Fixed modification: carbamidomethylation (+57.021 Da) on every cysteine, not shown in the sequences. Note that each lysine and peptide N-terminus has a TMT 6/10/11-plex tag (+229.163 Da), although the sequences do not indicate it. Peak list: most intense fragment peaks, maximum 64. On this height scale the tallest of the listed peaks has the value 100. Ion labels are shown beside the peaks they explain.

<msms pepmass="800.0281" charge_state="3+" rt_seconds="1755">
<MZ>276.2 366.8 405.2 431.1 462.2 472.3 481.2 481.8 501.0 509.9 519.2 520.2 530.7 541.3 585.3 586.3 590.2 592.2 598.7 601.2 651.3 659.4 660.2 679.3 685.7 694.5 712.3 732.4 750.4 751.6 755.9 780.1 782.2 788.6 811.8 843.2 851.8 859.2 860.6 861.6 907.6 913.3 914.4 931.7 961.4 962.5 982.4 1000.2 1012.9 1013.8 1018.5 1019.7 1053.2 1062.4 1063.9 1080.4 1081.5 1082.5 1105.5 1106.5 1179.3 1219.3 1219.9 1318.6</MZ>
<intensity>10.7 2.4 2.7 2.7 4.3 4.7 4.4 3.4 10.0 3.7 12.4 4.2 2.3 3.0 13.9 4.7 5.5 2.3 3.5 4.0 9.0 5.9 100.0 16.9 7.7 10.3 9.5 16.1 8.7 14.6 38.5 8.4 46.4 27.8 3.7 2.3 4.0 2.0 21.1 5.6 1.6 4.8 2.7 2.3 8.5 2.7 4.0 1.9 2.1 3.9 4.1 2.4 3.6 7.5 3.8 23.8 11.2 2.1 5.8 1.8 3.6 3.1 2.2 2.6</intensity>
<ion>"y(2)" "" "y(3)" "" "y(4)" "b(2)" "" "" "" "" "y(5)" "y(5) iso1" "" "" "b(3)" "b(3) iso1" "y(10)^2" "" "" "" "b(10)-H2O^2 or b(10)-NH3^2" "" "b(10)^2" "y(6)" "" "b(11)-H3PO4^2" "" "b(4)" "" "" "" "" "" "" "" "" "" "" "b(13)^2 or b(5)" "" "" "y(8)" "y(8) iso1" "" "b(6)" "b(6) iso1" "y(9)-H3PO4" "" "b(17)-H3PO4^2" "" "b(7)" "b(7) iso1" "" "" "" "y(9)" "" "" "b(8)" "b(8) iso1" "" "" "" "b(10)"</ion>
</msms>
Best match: QNLFQTGSNVS(ph)FSCGGETR
Reliability: fairly high, 90%
Other candidates: QNLFQTGSNVSFS(ph)CGGETR (very low, 5%)
Modified residues: phosphorylation on S11 | Molecular formula: C94[13C]4H154N28[15N]O37PS | Calculated monoisotopic mass: 2397.0623 Da | Precursor mass error: +0.1 ppm | Share of listed intensity explained: 52% | Bonds covered: 14 of 18 | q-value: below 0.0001 | Protein: Oxysterol-binding protein-related protein 3 (OSBPL3, Q9H4L5) | Organism: Homo sapiens | Precursor neutral mass: 2397.062 Da

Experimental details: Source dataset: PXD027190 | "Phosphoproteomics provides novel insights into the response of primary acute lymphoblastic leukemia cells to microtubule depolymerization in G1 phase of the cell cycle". The sample was obtained from Homo sapiens. Protein cleavage by trypsin. Mass spectrometer: Orbitrap Fusion Lumos. Fragments were measured at unit resolution, so match them within 0.5 m/z.